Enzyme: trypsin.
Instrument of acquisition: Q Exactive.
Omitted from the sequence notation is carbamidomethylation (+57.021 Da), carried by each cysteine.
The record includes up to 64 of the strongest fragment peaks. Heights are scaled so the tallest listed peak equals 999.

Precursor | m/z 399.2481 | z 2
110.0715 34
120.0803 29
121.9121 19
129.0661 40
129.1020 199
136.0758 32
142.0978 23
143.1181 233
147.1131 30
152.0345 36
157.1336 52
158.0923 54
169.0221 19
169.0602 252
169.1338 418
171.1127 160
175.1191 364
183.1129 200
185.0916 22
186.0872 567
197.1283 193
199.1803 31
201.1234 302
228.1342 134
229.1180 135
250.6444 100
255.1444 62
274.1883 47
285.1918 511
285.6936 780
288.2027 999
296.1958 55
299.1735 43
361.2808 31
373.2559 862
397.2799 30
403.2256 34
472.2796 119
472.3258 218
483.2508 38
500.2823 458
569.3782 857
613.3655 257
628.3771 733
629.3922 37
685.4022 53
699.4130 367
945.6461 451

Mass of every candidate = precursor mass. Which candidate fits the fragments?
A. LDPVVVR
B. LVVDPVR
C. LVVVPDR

Option A, LDPVVVR. A count of matched b and y ions gives 7 for A, 2 for B and 1 for C.

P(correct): 0.98
Labelled peaks: y1-NH3 (158.09), y1 (175.12), a2 (201.12), b2 (229.12), y2 (274.19), y5++ (285.19), internal PVV (296.20), y3 (373.26), y4 (472.33), y5 (569.38)